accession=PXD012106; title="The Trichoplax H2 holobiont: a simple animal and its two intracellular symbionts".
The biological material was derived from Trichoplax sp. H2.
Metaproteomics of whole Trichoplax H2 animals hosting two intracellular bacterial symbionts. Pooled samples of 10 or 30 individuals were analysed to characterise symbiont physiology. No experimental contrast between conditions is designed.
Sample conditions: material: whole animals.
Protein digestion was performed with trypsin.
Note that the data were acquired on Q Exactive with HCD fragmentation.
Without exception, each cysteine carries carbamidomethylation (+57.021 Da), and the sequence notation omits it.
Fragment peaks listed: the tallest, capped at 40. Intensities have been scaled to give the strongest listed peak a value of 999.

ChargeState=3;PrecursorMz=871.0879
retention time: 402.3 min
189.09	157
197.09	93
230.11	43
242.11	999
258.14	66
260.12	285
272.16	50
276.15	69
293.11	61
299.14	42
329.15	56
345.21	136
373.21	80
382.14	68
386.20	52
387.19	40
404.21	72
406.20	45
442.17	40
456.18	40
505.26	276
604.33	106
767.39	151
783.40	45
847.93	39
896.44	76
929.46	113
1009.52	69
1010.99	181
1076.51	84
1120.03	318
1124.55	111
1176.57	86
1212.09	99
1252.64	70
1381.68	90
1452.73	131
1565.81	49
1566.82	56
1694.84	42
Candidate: STAISMYYELAEKDLEYVTQEK
Probability: 99%
Alternative assignments: -
Monoisotopic mass: 2610.2411 Da | Bonds covered: 19 of 21 | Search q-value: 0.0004 | Source protein: Tr-type G domain-containing protein (TRIADDRAFT_37398, B3RSP1) | Location: 60-81 | Neutral mass: 2610.242 Da | Order not fixed by the main ion series: S1-T2, E21-K22
Fragment annotation:
242.11,b3-H2O+
1120.03,y18++
260.12,b3+
505.26,y4+
1010.99,y16++
189.09,b2+
767.39,y6+
345.21,a4+
1452.73,y12+
929.46,y15++
1124.55,y9+
604.33,y5+
1212.09,y20++
1381.68,y11+
1176.57,y19++
1076.51,y17++
373.21,b4+
896.44,y7+
404.21,y3+
1252.64,y10+
1009.52,y8+
276.15,y2+
382.14,internal-SMY
258.14,y2-H2O+
293.11,internal-YE
1566.82,y13+ iso1
386.20,y3-H2O+
272.16,internal-AIS
1565.81,y13+
406.20,internal-YEL
783.40,y13++
230.11,internal-TQ
1694.84,y14+
387.19,y3-NH3+
456.18,internal-YYE
847.93,y14++